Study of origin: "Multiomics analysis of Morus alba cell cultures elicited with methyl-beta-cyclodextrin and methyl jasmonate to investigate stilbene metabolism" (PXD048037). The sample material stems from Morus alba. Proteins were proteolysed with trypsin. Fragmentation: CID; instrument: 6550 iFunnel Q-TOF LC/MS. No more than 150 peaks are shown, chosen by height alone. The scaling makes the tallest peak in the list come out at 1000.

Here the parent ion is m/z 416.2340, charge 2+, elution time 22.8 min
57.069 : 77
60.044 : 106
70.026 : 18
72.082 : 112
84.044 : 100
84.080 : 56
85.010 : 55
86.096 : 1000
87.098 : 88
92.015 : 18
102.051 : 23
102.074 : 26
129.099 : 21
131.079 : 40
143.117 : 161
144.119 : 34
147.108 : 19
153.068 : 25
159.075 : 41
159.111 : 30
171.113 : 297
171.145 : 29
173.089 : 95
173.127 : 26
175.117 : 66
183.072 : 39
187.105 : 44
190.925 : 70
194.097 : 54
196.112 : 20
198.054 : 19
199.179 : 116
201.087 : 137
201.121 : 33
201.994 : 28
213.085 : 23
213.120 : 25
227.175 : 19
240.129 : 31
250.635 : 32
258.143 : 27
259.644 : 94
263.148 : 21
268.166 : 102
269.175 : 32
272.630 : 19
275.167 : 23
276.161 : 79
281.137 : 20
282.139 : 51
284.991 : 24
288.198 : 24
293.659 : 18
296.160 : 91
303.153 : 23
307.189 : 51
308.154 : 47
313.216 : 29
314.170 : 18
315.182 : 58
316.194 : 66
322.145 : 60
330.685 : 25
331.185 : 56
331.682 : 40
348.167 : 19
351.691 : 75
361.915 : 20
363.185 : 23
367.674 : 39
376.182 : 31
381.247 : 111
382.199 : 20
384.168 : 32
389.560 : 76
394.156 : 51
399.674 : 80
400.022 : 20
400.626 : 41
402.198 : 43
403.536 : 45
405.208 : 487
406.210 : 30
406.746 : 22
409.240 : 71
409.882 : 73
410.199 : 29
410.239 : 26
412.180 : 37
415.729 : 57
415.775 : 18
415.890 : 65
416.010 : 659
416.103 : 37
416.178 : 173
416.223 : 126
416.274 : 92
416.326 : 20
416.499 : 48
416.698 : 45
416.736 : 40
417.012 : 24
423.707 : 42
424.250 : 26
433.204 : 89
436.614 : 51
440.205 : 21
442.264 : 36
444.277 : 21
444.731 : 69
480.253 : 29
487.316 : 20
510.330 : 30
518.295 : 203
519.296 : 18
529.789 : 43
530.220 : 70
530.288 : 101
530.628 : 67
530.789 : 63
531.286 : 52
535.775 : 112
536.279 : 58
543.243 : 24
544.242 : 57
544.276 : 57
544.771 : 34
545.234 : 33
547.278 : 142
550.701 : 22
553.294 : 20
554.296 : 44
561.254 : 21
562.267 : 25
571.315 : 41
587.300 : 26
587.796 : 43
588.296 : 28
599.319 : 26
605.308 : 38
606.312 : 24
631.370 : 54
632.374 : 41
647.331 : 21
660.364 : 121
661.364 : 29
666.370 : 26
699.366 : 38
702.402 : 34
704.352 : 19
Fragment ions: 175.117 [y1 +R], 276.161 [y2 +T], 405.208 [y3 +E], 518.295 [y4 +I], 259.644 [y4 2+], 631.370 [y5 +L], 316.194 [y5 2+], 702.402 [y6 +A], 201.087 [b2 +EA], 314.170 [b3 +L], 307.189 [y5-H2O 2+], 183.072 [b2-H2O], 296.160 [b3-H2O], 409.240 [b4-H2O], 173.089 [a2], 84.044 [Imm-E-H2O], 86.096 [Imm-L/I], 87.098 [Imm-L/I isotope], 406.210 [y3 isotope], 519.296 [y4 isotope], 632.374 [y5 isotope]
Call: EALIETR (very strong)
Calculated monoisotopic mass: 830.4498 Da
Share of listed intensity explained: 30%
Cleavages seen: 6 of 6
Source protein: Delta-aminolevulinic acid dehydratase (L484_013359, W9QZ73)
Location: 333-339
Order not fixed by the main ion series: none